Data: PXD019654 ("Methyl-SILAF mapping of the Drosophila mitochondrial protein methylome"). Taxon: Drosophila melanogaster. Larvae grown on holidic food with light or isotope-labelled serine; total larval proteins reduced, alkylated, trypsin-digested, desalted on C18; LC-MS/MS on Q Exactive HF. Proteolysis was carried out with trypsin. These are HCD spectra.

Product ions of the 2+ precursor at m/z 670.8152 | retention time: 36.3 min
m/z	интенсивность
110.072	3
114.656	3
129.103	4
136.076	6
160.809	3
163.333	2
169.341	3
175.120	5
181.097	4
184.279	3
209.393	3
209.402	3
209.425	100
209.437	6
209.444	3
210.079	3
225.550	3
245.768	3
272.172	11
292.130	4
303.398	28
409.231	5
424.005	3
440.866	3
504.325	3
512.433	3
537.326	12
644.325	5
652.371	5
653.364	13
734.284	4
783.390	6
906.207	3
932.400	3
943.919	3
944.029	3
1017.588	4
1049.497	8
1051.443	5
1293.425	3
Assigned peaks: 175.120 y1 | 272.172 y2 | 409.231 y3 | 537.326 y4 | 783.390 y6 | 1049.497 y8 | 292.130 b2 | 932.400 b7 | 1051.443 b8-H2O | 110.072 imm(H) | 136.076 imm(Y)
Sequences that fit:
#1 YQEHMDKHPR | 0.99
Calculated monoisotopic mass: 1339.6092 Da; Error: +5.0 ppm; Share of listed intensity explained: 23%; Bonds covered: 6 of 9; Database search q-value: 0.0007; Source protein: Small ribosomal subunit protein uS15m (bonsai, Q8WTC1); Location: 124-133; Protein's organism: Drosophila melanogaster; Precursor neutral mass: 1339.616 Da; Residues the ladder does not order: Y1-Q2, E3-H4, M5-D6